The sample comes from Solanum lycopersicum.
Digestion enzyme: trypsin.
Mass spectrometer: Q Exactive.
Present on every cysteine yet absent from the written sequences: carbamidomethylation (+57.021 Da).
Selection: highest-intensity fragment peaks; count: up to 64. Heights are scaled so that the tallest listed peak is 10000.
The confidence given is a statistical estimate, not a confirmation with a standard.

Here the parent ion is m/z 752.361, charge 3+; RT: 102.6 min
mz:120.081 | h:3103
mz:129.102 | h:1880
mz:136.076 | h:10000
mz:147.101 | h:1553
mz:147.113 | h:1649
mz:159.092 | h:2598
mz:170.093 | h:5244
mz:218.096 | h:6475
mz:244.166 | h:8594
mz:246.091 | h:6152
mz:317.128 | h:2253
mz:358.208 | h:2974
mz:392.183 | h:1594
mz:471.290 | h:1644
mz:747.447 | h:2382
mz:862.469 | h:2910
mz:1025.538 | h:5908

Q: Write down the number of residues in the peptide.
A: It contains 19 residues.

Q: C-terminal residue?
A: Lysine [K].

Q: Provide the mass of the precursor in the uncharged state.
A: The expression (m/z − 1.00728) × 3 evaluates to 2254.061 Da.

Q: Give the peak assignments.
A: y1 +K = 147.113, y2 +P = 244.166, y3 +N = 358.208, y4 +L = 471.290, y6 +YL = 747.447, y7 +D = 862.469, y8 +Y = 1025.538, b2 +NM = 246.091, b3 +A = 317.128, y1-18 = 129.102, a2 = 218.096, int(LYD) = 392.183, Imm-Y = 136.076, Imm-W = 159.092

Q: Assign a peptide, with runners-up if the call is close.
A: NMAVNWGENTLYDYLLNPK [almost certain]

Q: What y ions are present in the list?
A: y1, y2, y3, y4, y6, y7 and y8.

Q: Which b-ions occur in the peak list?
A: b2 and b3.

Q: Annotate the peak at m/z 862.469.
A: m/z 862.469 is identified as y7, representing the last 7 residues (DYLLNPK), charge 1+.

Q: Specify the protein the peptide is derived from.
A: Cytochrome c (P00060), residues 62 to 80; the same sequence is also encoded elsewhere (other genes: 1).